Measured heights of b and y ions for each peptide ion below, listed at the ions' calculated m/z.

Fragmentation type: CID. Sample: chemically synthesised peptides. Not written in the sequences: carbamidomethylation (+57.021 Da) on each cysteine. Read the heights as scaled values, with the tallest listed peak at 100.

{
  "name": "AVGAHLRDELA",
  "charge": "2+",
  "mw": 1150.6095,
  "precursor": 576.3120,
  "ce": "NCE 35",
  "peak_list": [[171.113, 1, "b2"], [203.139, 2, "y2"], [228.134, 4, "b3"], [275.161, 1, "b6 2+"], [299.171, 3, "b4"], [302.158, 1, "y5 2+"], [332.182, 1, "y3"], [353.211, 1, "b7 2+"], [410.725, 11, "b8 2+"], [427.230, 18, "y7 2+"], [436.230, 8, "b5"], [447.209, 25, "y4"], [462.749, 5, "y8 2+"], [475.246, 63, "b9 2+"], [491.259, 53, "y9 2+"], [531.788, 100, "b10 2+"], [540.793, 16, "y10 2+"], [549.314, 10, "b6"], [603.310, 13, "y5"], [705.415, 4, "b7"], [716.394, 20, "y6"], [820.442, 9, "b8"], [853.453, 23, "y7"], [924.490, 2, "y8"], [949.485, 9, "b9"], [981.511, 19, "y9"], [1062.569, 1, "b10"], [1080.580, 1, "y10"]]
}

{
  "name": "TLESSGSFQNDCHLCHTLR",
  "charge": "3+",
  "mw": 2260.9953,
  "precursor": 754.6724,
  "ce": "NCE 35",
  "peak_list": [[215.139, 4, "b2"], [288.203, 1, "y2"], [343.674, 1, "y5 2+"], [344.182, 9, "b3"], [389.251, 2, "y3"], [400.216, 2, "y6 2+"], [431.214, 4, "b4"], [468.745, 3, "y7 2+"], [518.246, 4, "b5"], [526.310, 3, "y4"], [548.761, 7, "y8 2+"], [575.267, 5, "b6"], [606.274, 7, "y9 2+"], [662.299, 6, "b7"], [663.296, 14, "y10 2+"], [686.340, 5, "y5"], [727.325, 22, "y11 2+"], [732.296, 7, "b13 2+"], [788.838, 1, "b14 2+"], [799.424, 2, "y6"], [800.859, 29, "y12 2+"], [809.368, 2, "b8"], [844.375, 32, "y13 2+"], [868.854, 1, "b15 2+"], [872.886, 100, "y14 2+"], [936.483, 2, "y7"], [937.426, 3, "b9"], [1051.469, 2, "b10"], [1080.981, 1, "y18 2+"], [1096.514, 4, "y8"], [1166.496, 2, "b11"], [1211.541, 1, "y9"], [1325.584, 1, "y10"], [1326.527, 1, "b12"], [1463.586, 1, "b13"], [1744.764, 1, "y14"]]
}

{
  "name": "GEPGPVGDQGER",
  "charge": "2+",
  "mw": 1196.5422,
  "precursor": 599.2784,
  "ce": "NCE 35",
  "peak_list": [[175.119, 1, "y1"], [187.071, 1, "b2"], [284.124, 1, "b3"], [304.162, 1, "y2"], [341.146, 1, "b4"], [361.183, 1, "y3"], [429.209, 1, "y8 2+"], [438.198, 1, "b5"], [457.720, 1, "y9 2+"], [489.242, 2, "y4"], [506.246, 100, "y10 2+"], [537.267, 1, "b6"], [570.768, 1, "y11 2+"], [594.288, 1, "b7"], [604.269, 1, "y5"], [661.290, 2, "y6"], [709.315, 1, "b8"], [760.358, 1, "y7"], [837.374, 1, "b9"], [857.411, 2, "y8"], [894.395, 1, "b10"], [914.433, 1, "y9"], [1011.485, 2, "y10"], [1023.438, 1, "b11"]]
}

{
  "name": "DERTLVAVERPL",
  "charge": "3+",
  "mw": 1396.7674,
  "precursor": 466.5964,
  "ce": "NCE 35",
  "peak_list": [[132.102, 1, "y1"], [193.132, 1, "y3 2+"], [201.093, 2, "b3 2+"], [229.155, 7, "y2"], [245.077, 1, "b2"], [257.653, 2, "y4 2+"], [307.187, 42, "y5 2+"], [308.158, 5, "b5 2+"], [342.706, 54, "y6 2+"], [357.693, 23, "b6 2+"], [385.256, 22, "y3"], [392.240, 16, "y7 2+"], [393.211, 48, "b7 2+"], [401.178, 4, "b3"], [442.745, 55, "b8 2+"], [499.306, 1, "y9 2+"], [502.226, 1, "b4"], [507.267, 11, "b9 2+"], [514.298, 100, "y4"], [577.356, 4, "y10 2+"], [585.317, 25, "b10 2+"], [613.367, 48, "y5"], [615.310, 25, "b5"], [684.404, 40, "y6"], [714.378, 43, "b6"], [783.472, 3, "y7"], [785.415, 32, "b7"], [884.484, 1, "b8"], [896.556, 1, "y8"], [997.604, 1, "y9"], [1013.526, 1, "b9"]]
}